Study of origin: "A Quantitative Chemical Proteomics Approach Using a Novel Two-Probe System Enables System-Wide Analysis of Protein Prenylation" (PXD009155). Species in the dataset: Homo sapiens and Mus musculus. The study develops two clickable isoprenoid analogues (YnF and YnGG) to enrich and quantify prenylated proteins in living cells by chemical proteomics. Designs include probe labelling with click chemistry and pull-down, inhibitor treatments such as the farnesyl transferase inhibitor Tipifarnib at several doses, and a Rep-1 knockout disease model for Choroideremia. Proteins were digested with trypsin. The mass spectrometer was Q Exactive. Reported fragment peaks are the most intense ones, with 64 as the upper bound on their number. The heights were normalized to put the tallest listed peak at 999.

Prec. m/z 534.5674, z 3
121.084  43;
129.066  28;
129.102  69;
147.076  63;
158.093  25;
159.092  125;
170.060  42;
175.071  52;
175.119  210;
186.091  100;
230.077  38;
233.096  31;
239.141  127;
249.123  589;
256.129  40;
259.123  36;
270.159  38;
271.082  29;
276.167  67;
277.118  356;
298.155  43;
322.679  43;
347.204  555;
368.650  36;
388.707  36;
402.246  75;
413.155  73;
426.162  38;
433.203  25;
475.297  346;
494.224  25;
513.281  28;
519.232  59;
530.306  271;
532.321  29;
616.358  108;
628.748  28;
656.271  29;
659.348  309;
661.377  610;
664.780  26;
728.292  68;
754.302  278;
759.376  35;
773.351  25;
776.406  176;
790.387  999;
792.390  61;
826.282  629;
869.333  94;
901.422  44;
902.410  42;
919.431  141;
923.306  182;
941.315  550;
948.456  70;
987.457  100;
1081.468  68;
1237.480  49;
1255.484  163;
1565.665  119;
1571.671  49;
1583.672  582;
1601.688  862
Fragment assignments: {"a2": 147.076, "y1-NH3": 158.093, "Imm-W": 159.092, "b2": 175.071, "y1": 175.119, "b3-H2O": 256.129, "y2": 276.167, "y5-NH3^2": 322.679, "y3": 347.204, "y6^2": 388.707, "y4": 475.297, "y11-NH3^2": 656.271, "y5": 661.377, "y11^2": 664.780, "y6-NH3": 759.376, "y6": 776.406, "b8": 826.282, "b9-H2O": 923.306, "b9": 941.315, "y8": 948.456, "b11-H2O": 1237.480, "b11": 1255.484, "parent": 1601.688}
Best candidate: SSVNDIGDDWKATR, carrying a calcium ion in place of two protons (+37.947 Da) at an undetermined site
Confidence: 90%
Other contenders: none close
Protein: Avidin (AVD, P02701) | Neutral mass: 1600.680 Da